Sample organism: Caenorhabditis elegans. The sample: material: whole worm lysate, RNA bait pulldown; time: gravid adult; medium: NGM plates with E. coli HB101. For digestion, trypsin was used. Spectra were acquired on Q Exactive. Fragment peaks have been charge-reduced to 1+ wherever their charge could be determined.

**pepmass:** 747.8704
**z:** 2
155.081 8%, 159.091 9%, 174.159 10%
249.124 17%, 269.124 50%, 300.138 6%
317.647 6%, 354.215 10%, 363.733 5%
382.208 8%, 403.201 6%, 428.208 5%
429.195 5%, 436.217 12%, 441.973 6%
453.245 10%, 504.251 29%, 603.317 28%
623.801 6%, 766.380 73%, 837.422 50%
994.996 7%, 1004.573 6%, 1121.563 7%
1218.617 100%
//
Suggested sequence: FEPGNLAYVTGGRN
Confidence: 99%
PTMs: none; Elemental formula: C66H99N19O21; Explained intensity: 80%; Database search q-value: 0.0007; Taxon: Caenorhabditis elegans; Observed mass: 1493.726 Da; Cleavage: one end was not made by the enzyme
Ions assigned: 155.081: PG internal | 249.124: a2 | 269.124: PGN internal | 382.208: PGNL internal | 403.201: y4 | 453.245: PGNLA internal | 504.251: y5 | 603.317: y6 | 766.380: y7 | 837.422: y8 | 1121.563: y11 | 1218.617: y12